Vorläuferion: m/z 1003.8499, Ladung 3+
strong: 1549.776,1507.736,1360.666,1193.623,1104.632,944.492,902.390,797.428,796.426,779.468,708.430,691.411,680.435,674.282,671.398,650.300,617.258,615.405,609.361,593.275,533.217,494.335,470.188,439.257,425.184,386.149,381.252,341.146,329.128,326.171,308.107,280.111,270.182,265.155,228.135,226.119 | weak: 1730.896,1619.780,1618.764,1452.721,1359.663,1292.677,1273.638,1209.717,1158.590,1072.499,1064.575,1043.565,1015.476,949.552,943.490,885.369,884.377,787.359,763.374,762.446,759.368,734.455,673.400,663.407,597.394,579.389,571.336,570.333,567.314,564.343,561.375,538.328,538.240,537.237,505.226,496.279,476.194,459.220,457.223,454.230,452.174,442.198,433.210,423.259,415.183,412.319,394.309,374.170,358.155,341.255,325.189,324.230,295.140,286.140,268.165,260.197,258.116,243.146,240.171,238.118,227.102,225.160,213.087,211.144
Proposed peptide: [Carbamidomethyl]-LPIIDVAPLDIGAPDQEFGLDIGPAC[Carbamidomethyl]FV
Confidence: 40%
Alternatives: anything else (60%)
Observed mass: 3008.528 Da
Assigned peaks: 265.16: y2+ | 425.18: y3+ | 593.28: y5+ | 650.30: y6+ | 763.37: y7+ | 268.17: b2+ | 381.25: b3+ | 494.34: b4+ | 609.36: b5+ | 708.43: b6+ | 779.47: b7+ | 1104.63: b10+ | 240.17: a2+ | 680.44: a6+ | 226.12: int. GAP | 286.14: int. DVA | 324.23: int. PII | 326.17: int. PLD | 329.13: int. PAC[Carbamidomethyl] | 341.15: int. PDQ | 386.15: int. GPAC[Carbamidomethyl] | 433.21: int. FGLD | 439.26: int. PIID | 470.19: int. PDQE | 476.19: int. PAC[Carbamidomethyl]F | 496.28: int. PLDIG | 538.33: int. PIIDV | 567.31: int. PLDIGA | 617.26: int. PDQEF | 674.28: int. PDQEFG

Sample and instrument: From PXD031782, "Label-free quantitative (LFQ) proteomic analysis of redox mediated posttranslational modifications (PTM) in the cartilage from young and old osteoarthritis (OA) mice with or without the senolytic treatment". Sample species: Mus musculus. Experimental condition: strain: C57BL/6; material: knee joint cartilage; health: osteoarthritis (anterior cruciate ligament transection). Peptides were generated by digestion with trypsin. Instrument: Q Exactive HF.